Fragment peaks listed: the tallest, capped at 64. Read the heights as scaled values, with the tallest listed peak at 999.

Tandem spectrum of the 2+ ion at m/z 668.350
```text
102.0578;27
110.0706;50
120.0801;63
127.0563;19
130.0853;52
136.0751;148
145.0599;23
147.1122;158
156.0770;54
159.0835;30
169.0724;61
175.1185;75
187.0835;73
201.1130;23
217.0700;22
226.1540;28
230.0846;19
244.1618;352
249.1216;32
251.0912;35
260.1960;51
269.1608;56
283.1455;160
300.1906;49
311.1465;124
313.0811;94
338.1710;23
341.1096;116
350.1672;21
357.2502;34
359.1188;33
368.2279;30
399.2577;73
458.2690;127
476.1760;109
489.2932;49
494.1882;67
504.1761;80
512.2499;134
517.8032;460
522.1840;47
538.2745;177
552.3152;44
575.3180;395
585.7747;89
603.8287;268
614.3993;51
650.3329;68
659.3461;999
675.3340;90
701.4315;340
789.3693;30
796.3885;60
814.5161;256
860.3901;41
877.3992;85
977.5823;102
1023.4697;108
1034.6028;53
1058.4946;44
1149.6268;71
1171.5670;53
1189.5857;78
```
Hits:
  EGN[Deamidated]GYISRPTLK (confidence 0.99)
Mods: deamidation on N3; Chemical formula: C58H94N16O20; Theoretical neutral mass: 1334.6830 Da; Bonds covered: 9 of 11; Organism: Heligmosomoides polygyrus
Peak assignments:
ion	m/z
y1-NH3+	130.0853
Y immonium	136.0751
y1+	147.1122
y2+	260.1960
b4-H2O+	341.1096
b4+	359.1188
y8++	489.2932
a5+	494.1882
b5-H2O+	504.1761
y9++	517.8032
b5+	522.1840
y10++	575.3180
y11++	603.8287
y5+	614.3993
p-H2O++	659.3461
y6+	701.4315
y7+	814.5161
b8-H2O+	860.3901
y8+	977.5823
y9+	1034.6028
b10-H2O+	1058.4946
y10+	1149.6268
b11-H2O+	1171.5670
b11+	1189.5857

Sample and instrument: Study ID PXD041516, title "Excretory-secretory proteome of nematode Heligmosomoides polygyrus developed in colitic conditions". The sample derives from Heligmosomoides polygyrus bakeri. Sample details: material: excretory-secretory products; time: L4 stage (6 days post infection). Digested with trypsin. MS/MS acquired on LTQ Orbitrap Elite.